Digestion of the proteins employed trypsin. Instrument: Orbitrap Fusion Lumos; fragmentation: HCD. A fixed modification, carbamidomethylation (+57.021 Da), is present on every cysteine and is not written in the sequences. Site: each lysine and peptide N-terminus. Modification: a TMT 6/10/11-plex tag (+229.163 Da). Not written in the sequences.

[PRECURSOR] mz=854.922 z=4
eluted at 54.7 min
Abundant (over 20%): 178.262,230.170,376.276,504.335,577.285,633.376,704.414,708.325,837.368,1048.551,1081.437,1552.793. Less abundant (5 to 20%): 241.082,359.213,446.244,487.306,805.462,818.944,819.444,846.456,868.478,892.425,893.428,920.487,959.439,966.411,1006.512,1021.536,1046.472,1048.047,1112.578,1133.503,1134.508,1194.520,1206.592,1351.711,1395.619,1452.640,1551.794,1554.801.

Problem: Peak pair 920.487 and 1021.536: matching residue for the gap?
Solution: The residue matching the gap of 101.049 is threonine (T), residue mass 101.048.

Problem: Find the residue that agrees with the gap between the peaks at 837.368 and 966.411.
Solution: They sit 129.043 apart, and that matches glutamate (E) (residue mass 129.043).

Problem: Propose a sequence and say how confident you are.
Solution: SEMMEEDLQGSSQVKEETDTAEQK
Assignment confidence: 0.99

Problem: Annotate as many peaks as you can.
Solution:
230.170 → tag ion
376.276 → y1+
446.244 → b2+
487.306 → y2-NH3+
504.335 → y2+
577.285 → b3+
633.376 → y3+
704.414 → y4+
708.325 → b4+
805.462 → y5+
818.944 → y10++
819.444 → y10++ M+1
837.368 → b5+
868.478 → y11++
920.487 → y6+
966.411 → b6+
1021.536 → y7+
1048.047 → y15++
1048.551 → y15++ M+1
1081.437 → b7+
1194.520 → b8+

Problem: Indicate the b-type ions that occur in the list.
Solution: b2, b3, b4, b5, b6, b7 and b8.

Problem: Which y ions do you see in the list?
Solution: y1, y2, y3, y4, y5, y6, y7, y10, y11 and y15.

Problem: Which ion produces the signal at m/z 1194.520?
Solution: mz=1194.520; ion=b8+; description=the first 8 residues (SEMMEEDL), charge 1+

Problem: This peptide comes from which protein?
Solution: histone acetyltransferase (LOC100770451, A0A9J7GBH3), residues 1021 to 1044 (not unique: other genes encoding it, 3).